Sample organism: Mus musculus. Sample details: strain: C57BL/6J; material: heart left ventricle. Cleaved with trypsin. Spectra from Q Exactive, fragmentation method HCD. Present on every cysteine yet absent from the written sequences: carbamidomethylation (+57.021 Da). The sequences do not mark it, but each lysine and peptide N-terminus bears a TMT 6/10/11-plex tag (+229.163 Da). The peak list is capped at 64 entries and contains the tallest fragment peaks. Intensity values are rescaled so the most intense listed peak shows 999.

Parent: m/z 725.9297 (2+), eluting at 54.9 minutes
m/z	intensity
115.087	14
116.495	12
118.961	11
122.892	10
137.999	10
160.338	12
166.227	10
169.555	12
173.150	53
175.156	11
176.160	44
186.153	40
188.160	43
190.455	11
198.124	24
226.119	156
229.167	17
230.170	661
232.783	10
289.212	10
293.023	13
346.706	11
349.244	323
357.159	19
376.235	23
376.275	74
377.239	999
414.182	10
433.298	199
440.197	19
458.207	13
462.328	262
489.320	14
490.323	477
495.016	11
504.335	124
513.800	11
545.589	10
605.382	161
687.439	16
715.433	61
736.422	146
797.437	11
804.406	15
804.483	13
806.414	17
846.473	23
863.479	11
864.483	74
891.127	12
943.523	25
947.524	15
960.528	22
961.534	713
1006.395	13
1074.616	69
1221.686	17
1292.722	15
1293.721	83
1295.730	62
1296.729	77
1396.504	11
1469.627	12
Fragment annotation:
376.275 y1 +K
433.298 y2 +G
504.335 y3 +A
605.382 y4 +T
736.422 y5 +M
864.483 y6 +Q
961.534 y7 +P
1074.616 y8 +I
377.239 b1 +F
490.323 b2 +I
715.433 b4 +PQ
846.473 b5 +M
947.524 b6 +T
943.523 y7-18
349.244 a1
462.328 a2
687.439 a4
198.124 int(PQ-28)
226.119 int(PQ)
357.159 int(PQM)
458.207 int(PQMT)
230.170 cleaved tag
Shortlist:
  FIPQMTAGK	very high, 99%
Modifications: only the fixed ones
Calculated monoisotopic mass: 1449.8420 Da
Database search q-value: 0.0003
Order taken from the database: none